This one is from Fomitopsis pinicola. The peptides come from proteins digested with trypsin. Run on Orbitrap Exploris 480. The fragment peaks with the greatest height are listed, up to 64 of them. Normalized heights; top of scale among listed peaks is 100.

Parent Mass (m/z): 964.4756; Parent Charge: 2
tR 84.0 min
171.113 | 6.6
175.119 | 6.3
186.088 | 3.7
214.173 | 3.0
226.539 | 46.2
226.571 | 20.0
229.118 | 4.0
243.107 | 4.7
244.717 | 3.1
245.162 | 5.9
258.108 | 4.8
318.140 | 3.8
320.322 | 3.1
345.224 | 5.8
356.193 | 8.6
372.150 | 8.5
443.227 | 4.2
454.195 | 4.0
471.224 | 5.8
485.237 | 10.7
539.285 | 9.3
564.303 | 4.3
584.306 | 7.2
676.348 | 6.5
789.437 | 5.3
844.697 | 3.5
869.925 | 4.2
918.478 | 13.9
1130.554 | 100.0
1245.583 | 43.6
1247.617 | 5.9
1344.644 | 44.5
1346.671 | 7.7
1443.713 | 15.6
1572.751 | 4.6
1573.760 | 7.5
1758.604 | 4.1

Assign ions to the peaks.
175.119: y1
345.224: y3
676.348: y6
789.437: y7
918.478: y8
1130.554: y10
1245.583: y11
1344.644: y12
1443.713: y13
1572.751: y14
171.113: b2
356.193: b4
485.237: b5
584.306: b6
186.088: int. GQ
229.118: int. EV
243.107: int. GGQ
258.108: int. QE
372.150: int. GGQE
1573.760: y14 isotope

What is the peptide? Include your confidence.
LGGQEVVDPDELMAEAVR (99%)

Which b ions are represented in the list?
b2, b4, b5 and b6.

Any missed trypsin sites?
It has none.

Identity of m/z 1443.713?
What appears at m/z 1443.713 is y13, namely the last 13 residues (VVDPDELMAEAVR), charge 1+.